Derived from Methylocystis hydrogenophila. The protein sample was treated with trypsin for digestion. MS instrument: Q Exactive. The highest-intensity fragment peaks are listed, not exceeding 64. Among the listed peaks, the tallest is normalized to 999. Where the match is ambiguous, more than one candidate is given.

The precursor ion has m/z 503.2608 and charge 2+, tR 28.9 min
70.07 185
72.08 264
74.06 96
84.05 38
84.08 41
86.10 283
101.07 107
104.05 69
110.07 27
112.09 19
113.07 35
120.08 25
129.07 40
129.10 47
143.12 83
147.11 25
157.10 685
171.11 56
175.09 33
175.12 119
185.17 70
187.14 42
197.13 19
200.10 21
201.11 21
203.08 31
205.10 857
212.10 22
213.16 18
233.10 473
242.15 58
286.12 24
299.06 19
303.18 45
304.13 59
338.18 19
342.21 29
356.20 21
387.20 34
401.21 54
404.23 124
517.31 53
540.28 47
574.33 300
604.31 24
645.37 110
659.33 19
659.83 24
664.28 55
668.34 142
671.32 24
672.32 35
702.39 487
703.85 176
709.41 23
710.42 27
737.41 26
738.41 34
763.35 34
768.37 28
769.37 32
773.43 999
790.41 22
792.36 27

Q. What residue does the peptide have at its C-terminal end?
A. Arginine [R].

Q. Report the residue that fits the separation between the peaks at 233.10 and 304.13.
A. Taking the difference yields 71.03, in agreement with alanine (A), residue mass 71.04.

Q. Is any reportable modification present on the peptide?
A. No, none.

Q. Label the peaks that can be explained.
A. 74.06 = a1; 86.10 = imm. L/I; 101.07 = internal AG-CO; 104.05 = imm. M; 112.09 = imm. R-NH3; 129.07 = internal AG; 143.12 = internal GI-CO; 171.11 = internal GI; 175.09 = internal MA-CO; 175.12 = y1; 200.10 = internal AGA; 203.08 = internal MA; 205.10 = a2; 233.10 = b2; 242.15 = internal AGI; 286.12 = b3-H2O; 303.18 = y3; 304.13 = b3; 387.20 = y4-NH3; 404.23 = y4; 517.31 = y5; 574.33 = y6; 645.37 = y7; 702.39 = y8; 773.43 = y9

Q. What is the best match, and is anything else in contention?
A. {"TMAGAGITGAR": "confident, 99%"}

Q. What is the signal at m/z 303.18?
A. That's y3 at m/z 303.18, in other words the last 3 residues (GAR), charge 1+.

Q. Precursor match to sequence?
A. The calculated m/z equals 503.2609; accordingly, the error equals -0.3 ppm.